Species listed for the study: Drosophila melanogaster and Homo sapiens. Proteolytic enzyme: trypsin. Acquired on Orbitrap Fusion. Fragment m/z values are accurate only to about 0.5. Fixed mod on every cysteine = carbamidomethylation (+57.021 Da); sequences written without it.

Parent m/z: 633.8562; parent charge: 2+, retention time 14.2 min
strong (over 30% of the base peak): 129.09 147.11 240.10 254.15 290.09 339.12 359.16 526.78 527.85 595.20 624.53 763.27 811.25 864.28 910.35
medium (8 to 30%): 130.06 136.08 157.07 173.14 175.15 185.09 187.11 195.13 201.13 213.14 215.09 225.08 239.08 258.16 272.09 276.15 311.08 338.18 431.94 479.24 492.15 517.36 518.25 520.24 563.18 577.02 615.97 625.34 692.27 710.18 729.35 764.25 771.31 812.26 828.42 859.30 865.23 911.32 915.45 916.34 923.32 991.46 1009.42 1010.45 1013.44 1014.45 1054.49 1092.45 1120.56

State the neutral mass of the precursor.
1265.698 Da. Working: subtract the proton mass 1.00728 from the m/z, then multiply by 2.

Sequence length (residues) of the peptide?
The peptide has 12 residues.

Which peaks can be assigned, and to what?
129.09 -> y1-H2O, 147.11 -> y1, 187.11 -> a2, 215.09 -> b2, 359.16 -> y3, 520.24 -> b5-H2O, 526.78 -> y10++, 595.20 -> b6, 624.53 -> p-H2O++, 729.35 -> y7, 828.42 -> y8, 915.45 -> y9, 916.34 -> y9 isotope, 1120.56 -> b11

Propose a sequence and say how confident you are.
LTHSVGVLTPDK [98%]

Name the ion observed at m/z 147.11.
Identity of m/z 147.11: y1 - the last residue (K), charge 1+.